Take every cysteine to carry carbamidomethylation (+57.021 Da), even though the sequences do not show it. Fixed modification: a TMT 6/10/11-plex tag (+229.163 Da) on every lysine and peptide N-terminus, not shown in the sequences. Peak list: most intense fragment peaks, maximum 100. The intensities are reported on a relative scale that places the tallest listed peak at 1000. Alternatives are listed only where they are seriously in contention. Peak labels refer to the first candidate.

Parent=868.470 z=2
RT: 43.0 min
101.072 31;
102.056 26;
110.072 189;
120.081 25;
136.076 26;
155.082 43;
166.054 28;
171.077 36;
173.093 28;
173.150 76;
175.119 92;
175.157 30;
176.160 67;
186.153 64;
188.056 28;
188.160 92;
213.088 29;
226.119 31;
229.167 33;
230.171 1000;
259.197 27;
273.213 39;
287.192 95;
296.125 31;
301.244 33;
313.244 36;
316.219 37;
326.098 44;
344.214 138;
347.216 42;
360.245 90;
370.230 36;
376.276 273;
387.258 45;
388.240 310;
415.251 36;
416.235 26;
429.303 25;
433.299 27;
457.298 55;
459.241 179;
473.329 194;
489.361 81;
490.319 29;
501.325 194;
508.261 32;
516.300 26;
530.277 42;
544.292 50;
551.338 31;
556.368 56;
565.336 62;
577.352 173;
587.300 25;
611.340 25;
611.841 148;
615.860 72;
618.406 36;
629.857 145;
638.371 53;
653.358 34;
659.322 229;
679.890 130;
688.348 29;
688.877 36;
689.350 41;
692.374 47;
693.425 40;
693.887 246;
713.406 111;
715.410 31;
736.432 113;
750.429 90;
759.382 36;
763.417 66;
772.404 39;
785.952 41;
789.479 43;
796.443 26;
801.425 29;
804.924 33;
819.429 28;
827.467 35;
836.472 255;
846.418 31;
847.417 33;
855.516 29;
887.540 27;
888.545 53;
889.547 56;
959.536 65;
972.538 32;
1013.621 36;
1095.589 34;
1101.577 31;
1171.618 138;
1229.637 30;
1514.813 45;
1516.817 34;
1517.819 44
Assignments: tag ion = 230.171; a1 = 259.197; b1 = 287.192; a2 = 360.245; b2-H2O = 370.230; y1 = 376.276; b2 = 388.240; a3 = 473.329; y2 = 490.319; b3 = 501.325; y3 = 577.352; y4 = 692.374; b5 = 713.406; y5 = 763.417; b6-CH4SO = 796.443; prec-CH4SO^2 = 836.472; y7-CH4SO = 959.536; b9-CH4SO = 1095.589; y9-CH4SO = 1171.618
Sequence: GTIPDM(ox)IADSNK 0.99
Modified residues: oxidation on M6
Molecular formula: C68[13C]8H128N16[15N]2O25S
Monoisotopic mass: 1734.9228 Da
Cleavages seen: 9 of 11
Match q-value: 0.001
Protein match: NEDD8-activating enzyme E1 regulatory subunit (Nae1, Q8VBW6)
Location: 327-338
Organism: Mus musculus
Measured neutral mass: 1734.925 Da

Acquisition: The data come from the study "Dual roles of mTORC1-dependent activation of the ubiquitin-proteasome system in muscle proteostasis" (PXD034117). The sample under study is from Mus musculus. Recorded for this sample: material: skeletal muscle. Protein cleavage by trypsin. Mass spectrometer used: Q Exactive HF.